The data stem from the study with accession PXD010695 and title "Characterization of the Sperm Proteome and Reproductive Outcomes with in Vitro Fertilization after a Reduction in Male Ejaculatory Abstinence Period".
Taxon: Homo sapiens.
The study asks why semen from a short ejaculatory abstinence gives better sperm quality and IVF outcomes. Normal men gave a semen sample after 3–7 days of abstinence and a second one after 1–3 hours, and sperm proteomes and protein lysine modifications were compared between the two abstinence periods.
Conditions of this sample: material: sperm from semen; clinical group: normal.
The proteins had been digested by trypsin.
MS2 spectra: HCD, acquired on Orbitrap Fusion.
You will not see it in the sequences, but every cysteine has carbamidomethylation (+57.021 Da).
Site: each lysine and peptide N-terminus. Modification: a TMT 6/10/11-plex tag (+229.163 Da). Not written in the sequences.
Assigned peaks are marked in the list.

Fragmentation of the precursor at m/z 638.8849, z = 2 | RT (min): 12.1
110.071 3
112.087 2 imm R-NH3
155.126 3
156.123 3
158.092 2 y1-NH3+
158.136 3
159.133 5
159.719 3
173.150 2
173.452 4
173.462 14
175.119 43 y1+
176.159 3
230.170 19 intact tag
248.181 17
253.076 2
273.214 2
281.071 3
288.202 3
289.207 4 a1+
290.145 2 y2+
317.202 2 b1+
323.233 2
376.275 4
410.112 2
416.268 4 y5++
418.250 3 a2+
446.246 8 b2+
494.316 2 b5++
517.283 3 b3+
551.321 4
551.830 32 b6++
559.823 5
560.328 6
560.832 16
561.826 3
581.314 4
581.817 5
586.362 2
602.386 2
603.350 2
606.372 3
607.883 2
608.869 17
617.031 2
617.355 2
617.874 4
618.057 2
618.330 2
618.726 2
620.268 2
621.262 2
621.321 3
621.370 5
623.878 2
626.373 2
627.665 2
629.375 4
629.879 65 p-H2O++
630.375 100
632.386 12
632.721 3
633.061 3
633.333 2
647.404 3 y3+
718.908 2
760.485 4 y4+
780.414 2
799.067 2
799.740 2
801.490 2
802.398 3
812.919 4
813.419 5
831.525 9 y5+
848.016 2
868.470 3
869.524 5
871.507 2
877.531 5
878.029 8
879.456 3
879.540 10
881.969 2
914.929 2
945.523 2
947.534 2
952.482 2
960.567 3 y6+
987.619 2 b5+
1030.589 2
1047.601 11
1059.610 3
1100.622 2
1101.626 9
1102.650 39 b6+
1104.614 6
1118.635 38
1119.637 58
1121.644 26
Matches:
1. SEALKDR (99%)
Formula: C49[13C]8H99N13[15N]2O17 | Error: +0.0 ppm | Matched intensity: 32% | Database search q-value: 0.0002 | Protein match: Cytoplasmic dynein 1 heavy chain 1 (DYNC1H1, Q14204) | Precursor neutral mass: 1275.755 Da